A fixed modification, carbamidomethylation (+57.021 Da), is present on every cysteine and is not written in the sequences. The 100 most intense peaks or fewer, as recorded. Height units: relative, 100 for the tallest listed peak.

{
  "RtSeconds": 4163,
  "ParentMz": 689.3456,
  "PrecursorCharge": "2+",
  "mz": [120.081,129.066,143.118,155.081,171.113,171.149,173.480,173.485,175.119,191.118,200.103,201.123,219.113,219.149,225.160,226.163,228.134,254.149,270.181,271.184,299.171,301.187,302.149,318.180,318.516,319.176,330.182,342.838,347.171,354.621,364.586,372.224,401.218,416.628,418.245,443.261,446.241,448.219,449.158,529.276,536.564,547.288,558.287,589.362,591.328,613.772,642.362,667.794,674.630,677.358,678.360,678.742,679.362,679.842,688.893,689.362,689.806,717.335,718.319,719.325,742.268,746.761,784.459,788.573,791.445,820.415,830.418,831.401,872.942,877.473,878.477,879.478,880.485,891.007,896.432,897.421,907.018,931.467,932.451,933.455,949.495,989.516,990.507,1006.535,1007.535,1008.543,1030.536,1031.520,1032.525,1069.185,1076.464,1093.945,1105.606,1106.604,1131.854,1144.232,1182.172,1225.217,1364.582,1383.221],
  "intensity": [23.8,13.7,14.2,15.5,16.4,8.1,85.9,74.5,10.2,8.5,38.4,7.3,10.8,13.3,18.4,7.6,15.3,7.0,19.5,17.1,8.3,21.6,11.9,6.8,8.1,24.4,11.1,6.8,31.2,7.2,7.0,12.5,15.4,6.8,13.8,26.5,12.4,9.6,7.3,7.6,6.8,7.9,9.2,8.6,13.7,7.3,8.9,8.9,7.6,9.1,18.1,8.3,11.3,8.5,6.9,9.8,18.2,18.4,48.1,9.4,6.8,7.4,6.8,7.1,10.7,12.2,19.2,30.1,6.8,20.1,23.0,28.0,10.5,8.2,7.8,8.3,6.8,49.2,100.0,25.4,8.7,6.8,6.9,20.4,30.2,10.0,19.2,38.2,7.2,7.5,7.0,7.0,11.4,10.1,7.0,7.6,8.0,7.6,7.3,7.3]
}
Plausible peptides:
1) GAAFVTICN[+0.9840]AAGPK (confidence 99%)
Chemical formula: C60H96N16O19S
Error: +0.6 ppm
Intensity explained: 33%
Protein match: Chloroplast triosephosphate isomerase (TIM, Q5S7Y5)
Position in protein: 266-279
Species: Chlamydomonas reinhardtii
Observed mass: 1376.677 Da
Fragment assignments: 301.187 [y3], 372.224 [y4], 443.261 [y5], 558.287 [y6], 718.319 [y7], 831.401 [y8], 932.451 [y9], 1031.520 [y10], 129.066 [b2], 200.103 [b3], 347.171 [b4], 446.241 [b5], 547.288 [b6], 529.276 [b6-H2O], 642.362 [b7-H2O], 319.176 [a4], 418.245 [a5], 318.180 [int. AFV], 120.081 [immonium F], 719.325 [y7 13C], 933.455 [y9 13C], 1032.525 [y10 13C]

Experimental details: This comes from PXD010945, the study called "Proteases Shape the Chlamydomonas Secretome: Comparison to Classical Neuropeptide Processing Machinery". The sample is from Chlamydomonas reinhardtii. Experimental condition: material: soluble secretome of mating gametes; extract: SDS-PAGE gel slice, tryptic digest. The protein sample was treated with trypsin for digestion. Peptides were fragmented with HCD and the spectra were recorded on Orbitrap Fusion.